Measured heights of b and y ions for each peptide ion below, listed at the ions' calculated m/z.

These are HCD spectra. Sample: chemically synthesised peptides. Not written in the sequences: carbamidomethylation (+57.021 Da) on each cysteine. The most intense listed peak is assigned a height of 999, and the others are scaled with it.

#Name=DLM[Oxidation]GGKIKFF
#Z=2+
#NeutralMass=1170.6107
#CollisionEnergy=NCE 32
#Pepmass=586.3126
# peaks
166.086 / 460 y1; 229.118 / 689 b2; 313.155 / 999 y2; 376.154 / 440 b3; 398.739 / 90 y7^2+
430.239 / 50 b8^2+; 433.175 / 50 b4; 441.250 / 390 y3; 472.257 / 979 y8^2+; 490.197 / 80 b5
503.773 / 430 b9^2+; 528.799 / 200 y9^2+; 618.292 / 100 b6; 682.429 / 50 y5; 731.376 / 250 b7
739.450 / 90 y6; 796.472 / 649 y7; 859.471 / 190 b8; 943.507 / 260 y8; 1006.539 / 30 b9

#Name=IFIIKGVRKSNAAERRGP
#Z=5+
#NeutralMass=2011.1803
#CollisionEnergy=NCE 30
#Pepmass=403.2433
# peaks
243.151 / 50 y4^2+; 261.160 / 70 b2; 466.596 / 190 y13^3+; 509.294 / 549 y14^3+; 509.972 / 190 b14^3+
543.294 / 10 y10^2+; 546.989 / 999 y15^3+; 584.683 / 220 y16^3+; 699.390 / 10 y13^2+

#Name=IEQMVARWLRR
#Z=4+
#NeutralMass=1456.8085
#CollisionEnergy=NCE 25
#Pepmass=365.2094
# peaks
175.119 / 159 y1; 243.134 / 48 b2; 363.215 / 95 y8^3+; 405.901 / 412 y9^3+; 429.264 / 95 y6^2+
448.915 / 999 y10^3+; 478.799 / 190 y7^2+; 544.319 / 380 y8^2+

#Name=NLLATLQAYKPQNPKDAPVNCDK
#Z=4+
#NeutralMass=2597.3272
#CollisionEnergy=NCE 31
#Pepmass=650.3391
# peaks
147.113 / 333 y1; 228.134 / 777 b2; 262.140 / 111 y2; 341.218 / 278 b3; 422.170 / 111 y3
536.213 / 111 y4; 572.277 / 222 y10^2+; 615.637 / 111 y16^3+; 629.298 / 111 y11^2+; 658.323 / 111 y17^3+
696.018 / 222 y18^3+; 729.700 / 611 y19^3+; 732.334 / 333 y6; 741.854 / 833 y13^2+; 753.379 / 943 y20^3+
791.074 / 999 y21^3+; 803.372 / 222 y7; 805.901 / 278 y14^2+; 887.433 / 555 y15^2+; 918.399 / 222 y8
922.952 / 555 y16^2+; 986.981 / 389 y17^2+; 1043.523 / 222 y18^2+; 1094.047 / 111 y19^2+

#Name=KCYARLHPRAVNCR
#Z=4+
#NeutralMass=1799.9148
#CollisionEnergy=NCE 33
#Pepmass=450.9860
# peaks
175.119 / 30 y1; 436.730 / 80 y7^2+; 450.583 / 40 y11^3+; 504.937 / 190 y12^3+; 558.281 / 999 y13^3+
561.801 / 30 y9^2+; 619.298 / 20 y5

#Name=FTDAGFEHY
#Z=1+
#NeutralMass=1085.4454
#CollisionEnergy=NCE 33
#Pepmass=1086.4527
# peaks
249.123 / 30 b2; 319.140 / 999 y2; 364.150 / 100 b3; 435.187 / 30 b4; 448.183 / 220 y3
492.209 / 120 b5; 595.251 / 90 y4; 639.277 / 60 b6; 652.273 / 150 y5; 723.310 / 270 y6
768.320 / 90 b7; 838.337 / 90 y7; 905.379 / 230 b8; 939.384 / 40 y8

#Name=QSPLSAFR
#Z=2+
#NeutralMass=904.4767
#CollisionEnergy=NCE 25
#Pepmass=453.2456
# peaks
175.119 / 40 y1; 216.098 / 200 b2; 322.187 / 100 y2; 345.700 / 999 y6^2+; 389.216 / 50 y7^2+
393.224 / 180 y3; 480.257 / 549 y4; 593.341 / 160 y5; 690.393 / 989 y6; 777.425 / 60 y7

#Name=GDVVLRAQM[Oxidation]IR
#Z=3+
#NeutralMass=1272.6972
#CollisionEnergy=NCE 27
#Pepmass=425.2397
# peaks
173.056 / 70 b2; 175.119 / 30 y1; 272.124 / 90 b3; 395.721 / 50 y6^2+; 452.263 / 629 y7^2+
501.797 / 999 y8^2+; 551.332 / 430 y9^2+; 634.334 / 20 y5

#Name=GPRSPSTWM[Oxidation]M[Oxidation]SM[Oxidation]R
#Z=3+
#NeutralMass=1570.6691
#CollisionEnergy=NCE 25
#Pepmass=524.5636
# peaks
175.119 / 90 y1; 248.137 / 110 b5^2+; 278.615 / 50 y4^2+; 291.653 / 30 b6^2+; 311.183 / 20 b3
322.154 / 50 y2; 342.177 / 80 b7^2+; 352.132 / 390 y5^2+; 398.215 / 50 b4; 409.186 / 260 y3
435.217 / 360 b8^2+; 445.172 / 649 y6^2+; 495.696 / 170 y7^2+; 508.735 / 310 b9^2+; 556.222 / 749 y4
582.252 / 90 b10^2+; 582.299 / 230 b6; 587.738 / 10 y9^2+; 625.768 / 20 b11^2+; 631.254 / 10 y10^2+
683.347 / 789 b7; 699.286 / 20 b12^2+; 703.257 / 999 y5; 709.305 / 20 y11^2+; 869.426 / 220 b8
889.336 / 180 y6; 990.384 / 20 y7; 1016.462 / 20 b9

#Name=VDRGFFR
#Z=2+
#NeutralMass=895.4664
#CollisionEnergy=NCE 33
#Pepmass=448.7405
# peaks
175.119 / 609 y1; 215.103 / 90 b2; 322.187 / 60 y2; 341.693 / 999 y5^2+; 371.204 / 90 b3
399.206 / 130 y6^2+; 428.225 / 50 b4; 469.256 / 60 y3; 526.277 / 460 y4; 575.294 / 260 b5
722.362 / 200 b6

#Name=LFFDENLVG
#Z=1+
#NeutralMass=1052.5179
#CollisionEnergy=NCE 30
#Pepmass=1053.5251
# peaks
261.160 / 999 b2; 408.228 / 150 b3; 523.255 / 350 b4; 652.298 / 260 b5; 766.341 / 749 b6
879.425 / 739 b7; 978.493 / 50 b8

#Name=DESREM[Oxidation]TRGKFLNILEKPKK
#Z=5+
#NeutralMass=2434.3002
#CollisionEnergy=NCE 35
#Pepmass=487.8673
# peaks
147.113 / 749 y1; 186.634 / 210 y3^2+; 245.077 / 310 b2; 250.681 / 70 y4^2+; 275.208 / 180 y2
315.203 / 30 y5^2+; 371.745 / 260 y6^2+; 372.261 / 999 y3; 428.287 / 140 y7^2+; 451.879 / 30 b11^3+
489.573 / 40 b12^3+; 500.355 / 190 y4; 527.588 / 30 b13^3+; 541.850 / 50 y9^2+; 565.282 / 80 b14^3+
603.780 / 160 b10^2+; 629.398 / 300 y5; 677.314 / 100 b11^2+; 733.856 / 120 b12^2+; 742.482 / 260 y6
790.878 / 150 b13^2+; 847.420 / 60 b14^2+

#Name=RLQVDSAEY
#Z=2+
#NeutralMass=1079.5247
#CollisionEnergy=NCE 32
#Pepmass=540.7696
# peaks
182.081 / 779 y1; 270.192 / 20 b2; 311.124 / 30 y2; 350.193 / 40 b6^2+; 398.251 / 130 b3
497.319 / 80 b4; 612.346 / 340 b5; 699.378 / 310 b6; 770.416 / 699 b7; 899.458 / 999 b8